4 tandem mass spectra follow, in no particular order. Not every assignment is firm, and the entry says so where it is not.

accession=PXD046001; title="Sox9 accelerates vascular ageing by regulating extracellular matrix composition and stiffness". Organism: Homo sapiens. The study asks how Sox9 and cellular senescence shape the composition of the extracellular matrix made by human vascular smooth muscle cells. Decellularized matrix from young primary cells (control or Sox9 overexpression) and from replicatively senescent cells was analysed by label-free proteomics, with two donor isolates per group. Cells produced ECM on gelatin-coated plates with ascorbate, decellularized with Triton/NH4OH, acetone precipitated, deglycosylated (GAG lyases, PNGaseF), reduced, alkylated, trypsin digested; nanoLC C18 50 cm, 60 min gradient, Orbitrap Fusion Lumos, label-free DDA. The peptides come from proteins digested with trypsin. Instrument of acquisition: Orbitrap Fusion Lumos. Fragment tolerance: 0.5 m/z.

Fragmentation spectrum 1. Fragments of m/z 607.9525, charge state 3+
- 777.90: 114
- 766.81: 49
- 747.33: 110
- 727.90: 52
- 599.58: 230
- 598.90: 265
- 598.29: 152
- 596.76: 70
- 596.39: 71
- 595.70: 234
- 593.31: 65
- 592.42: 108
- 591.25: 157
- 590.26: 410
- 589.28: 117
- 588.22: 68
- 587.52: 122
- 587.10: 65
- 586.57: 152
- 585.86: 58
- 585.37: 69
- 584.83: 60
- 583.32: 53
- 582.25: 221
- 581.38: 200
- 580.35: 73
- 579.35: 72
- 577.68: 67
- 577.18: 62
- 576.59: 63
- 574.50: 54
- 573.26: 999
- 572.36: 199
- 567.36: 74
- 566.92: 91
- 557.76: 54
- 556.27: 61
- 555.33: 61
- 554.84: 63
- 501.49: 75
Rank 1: KSIDEM[Oxidation]NNAWENLNK 0.60
Annotated peaks: 747.33 [y12²⁺], 573.26 [b5]

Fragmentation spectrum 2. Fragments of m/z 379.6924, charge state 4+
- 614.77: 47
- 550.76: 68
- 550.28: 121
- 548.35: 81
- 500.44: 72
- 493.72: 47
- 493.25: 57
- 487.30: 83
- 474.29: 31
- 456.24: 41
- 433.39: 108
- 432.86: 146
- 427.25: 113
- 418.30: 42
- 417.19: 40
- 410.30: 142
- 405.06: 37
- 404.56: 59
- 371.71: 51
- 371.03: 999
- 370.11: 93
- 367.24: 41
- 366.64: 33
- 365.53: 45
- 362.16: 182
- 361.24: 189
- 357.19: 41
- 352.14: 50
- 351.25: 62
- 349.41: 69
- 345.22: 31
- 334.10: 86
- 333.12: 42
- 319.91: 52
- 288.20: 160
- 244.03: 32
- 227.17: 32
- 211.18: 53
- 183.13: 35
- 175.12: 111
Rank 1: SPELDAMAALNDIR 0.80
Annotated peaks: 175.12 [y1], 288.20 [y2], 427.25 [b4], 548.35 [b11-H2O²⁺]

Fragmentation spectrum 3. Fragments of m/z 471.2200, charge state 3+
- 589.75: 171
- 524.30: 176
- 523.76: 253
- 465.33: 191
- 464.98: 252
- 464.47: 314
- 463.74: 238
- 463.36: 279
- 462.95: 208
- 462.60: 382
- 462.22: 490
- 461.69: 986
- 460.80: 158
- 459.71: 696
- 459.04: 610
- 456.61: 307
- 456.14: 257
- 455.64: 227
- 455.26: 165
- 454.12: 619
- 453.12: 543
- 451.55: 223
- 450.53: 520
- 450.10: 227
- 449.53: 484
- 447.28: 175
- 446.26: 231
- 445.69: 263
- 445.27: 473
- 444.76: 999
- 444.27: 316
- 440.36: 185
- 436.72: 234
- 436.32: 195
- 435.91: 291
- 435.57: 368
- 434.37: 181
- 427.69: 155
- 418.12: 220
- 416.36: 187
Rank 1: FQGSGAATETAESR 0.60
Annotated peaks: 462.22 [y4]

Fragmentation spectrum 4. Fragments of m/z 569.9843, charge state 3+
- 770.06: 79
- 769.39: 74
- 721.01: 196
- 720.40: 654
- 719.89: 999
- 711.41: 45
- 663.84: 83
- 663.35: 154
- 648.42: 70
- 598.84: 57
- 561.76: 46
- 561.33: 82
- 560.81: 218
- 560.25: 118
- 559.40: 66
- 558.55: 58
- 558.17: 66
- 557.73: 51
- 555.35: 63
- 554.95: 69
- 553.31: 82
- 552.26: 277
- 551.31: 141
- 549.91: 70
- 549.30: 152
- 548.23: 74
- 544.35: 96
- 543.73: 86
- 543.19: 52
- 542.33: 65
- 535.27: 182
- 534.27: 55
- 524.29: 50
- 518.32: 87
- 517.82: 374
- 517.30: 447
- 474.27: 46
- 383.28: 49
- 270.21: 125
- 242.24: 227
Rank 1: LRQHAYEHSLGKLR 0.90
Annotated peaks: 552.26 [y9²⁺], 719.89 [y12²⁺], 270.21 [b2], 535.27 [b4], 769.39 [b6], 517.30 [b4-H2O], 242.24 [a2]